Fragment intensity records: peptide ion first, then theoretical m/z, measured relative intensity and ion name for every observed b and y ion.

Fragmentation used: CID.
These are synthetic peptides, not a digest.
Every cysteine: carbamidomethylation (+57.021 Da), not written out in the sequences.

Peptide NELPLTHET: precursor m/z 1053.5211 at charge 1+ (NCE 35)
357.177 18 b3
386.167 154 y3
454.230 8 b4
487.215 149 y4
567.314 10 b5
600.299 15 y5
668.361 53 b6
697.352 999 y6
805.420 300 b7
810.436 347 y7
934.463 652 b8
939.478 30 y8

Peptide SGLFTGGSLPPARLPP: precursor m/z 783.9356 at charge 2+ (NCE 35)
326.207 57 y3
405.213 29 b4
430.771 8 y8 2+
482.309 70 y4
502.798 9 y10 2+
506.261 22 b5
531.309 11 y11 2+
553.346 17 y5
563.282 9 b6
620.304 48 b7
621.336 101 b13 2+
650.398 78 y6
655.367 38 y13 2+
677.878 364 b14 2+
707.336 55 b8
726.404 494 b15 2+
740.420 70 y15 2+
747.451 999 y7
820.420 200 b9
860.535 82 y8
917.473 35 b10
947.567 66 y9
1004.589 51 y10
1014.525 5 b11
1061.610 110 y11
1085.563 45 b12
1162.658 23 y12
1241.664 168 b13
1309.726 6 y13
1354.748 657 b14
1422.810 3 y14
1451.801 20 b15

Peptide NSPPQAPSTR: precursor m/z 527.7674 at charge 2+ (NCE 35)
175.119 1 y1
202.082 11 b2
266.148 1 y5 2+
276.167 1 y2
299.135 8 b3
330.177 1 y6 2+
363.199 2 y3
378.704 4 y7 2+
396.188 1 b4
427.230 999 y8 2+
460.251 48 y4
470.746 29 y9 2+
531.289 1 y5
595.283 27 b6
659.347 4 y6
692.336 1 b7
756.400 33 y7
779.368 1 b8
853.453 49 y8
880.416 1 b9
940.485 1 y9